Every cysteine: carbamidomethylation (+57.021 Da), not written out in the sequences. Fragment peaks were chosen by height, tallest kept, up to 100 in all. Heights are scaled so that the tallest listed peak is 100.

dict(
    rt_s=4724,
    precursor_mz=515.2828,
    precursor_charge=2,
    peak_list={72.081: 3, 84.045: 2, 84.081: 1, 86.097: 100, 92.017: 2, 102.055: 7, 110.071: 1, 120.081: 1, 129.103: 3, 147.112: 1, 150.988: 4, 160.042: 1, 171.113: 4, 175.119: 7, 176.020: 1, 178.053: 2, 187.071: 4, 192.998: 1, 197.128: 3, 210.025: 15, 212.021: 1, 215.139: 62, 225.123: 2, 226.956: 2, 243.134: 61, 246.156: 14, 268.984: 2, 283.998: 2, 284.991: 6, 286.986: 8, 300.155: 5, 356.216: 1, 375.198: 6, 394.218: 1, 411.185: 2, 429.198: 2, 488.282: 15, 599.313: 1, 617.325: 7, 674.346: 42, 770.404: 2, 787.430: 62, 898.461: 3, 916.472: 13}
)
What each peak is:
* 175.119 = y1
* 246.156 = y2
* 375.198 = y3
* 488.282 = y4
* 617.325 = y5
* 674.346 = y6
* 787.430 = y7
* 394.218 = y7 2+
* 916.472 = y8
* 243.134 = b2
* 356.216 = b3
* 599.313 = y5-H2O
* 770.404 = y7-NH3
* 898.461 = y8-H2O
* 225.123 = b2-H2O
* 215.139 = a2
* 171.113 = int LG
* 187.071 = int GE
* 300.155 = int ELG
* 429.198 = int ELGE
* 84.045 = imm(E-H2O)
* 86.097 = imm(L/I)
* 102.055 = imm(E)
Possible peptides:
* IELGEIEAR (confidence 50%)
* LELGEIEAR (confidence 50%)
The I/L forms fit the peaks equally well.

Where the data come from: Material from Pseudomonas aeruginosa PAO1 was analysed. Recorded for this sample: strain: PAO1; material: cell lysate; medium: iron-starvation medium. Proteolysis: trypsin. Spectrometer: Q Exactive.